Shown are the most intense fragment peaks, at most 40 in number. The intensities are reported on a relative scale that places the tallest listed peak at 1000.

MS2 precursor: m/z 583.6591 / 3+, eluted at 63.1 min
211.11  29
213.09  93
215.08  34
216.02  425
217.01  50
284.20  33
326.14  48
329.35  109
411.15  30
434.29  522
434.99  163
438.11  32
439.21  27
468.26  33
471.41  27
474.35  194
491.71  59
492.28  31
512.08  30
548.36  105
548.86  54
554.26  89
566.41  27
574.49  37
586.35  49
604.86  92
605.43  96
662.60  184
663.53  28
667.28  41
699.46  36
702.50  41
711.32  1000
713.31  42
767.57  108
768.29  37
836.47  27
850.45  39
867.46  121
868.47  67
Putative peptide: TNLPDILDPALTRPGR
Certainty: high
Runners-up: none in contention
Theoretical neutral mass: 1747.9581 Da; Backbone bonds with an ion: 8 of 15; Measured neutral mass: 1747.955 Da; Peptide ends: one end was not made by the enzyme; Residues whose order the peaks leave open: T1-N2, L7-D8, P9-A10, T12-R16
Assigned peaks: 586.35 y5+, 699.46 y6+, 867.46 y8+, 434.29 y8++, 548.36 y10++, 604.86 y11++, 662.60 y12++, 474.35 y13+++, 216.02 b2+, 329.35 y3+ or b3+, 711.32 y13++ or b13++, 767.57 b7+ or y14++, 868.47 y8+ isotope

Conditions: Organism: Arabidopsis thaliana. Sample conditions: genotype: DCS6 overexpression (YFP tag); treatment: immunoprecipitation bait DCS6 (YFP tag). Digestion of the proteins employed trypsin. Instrument used: Orbitrap Fusion. Fragmentation used: HCD. Fragment tolerance: 0.5 m/z.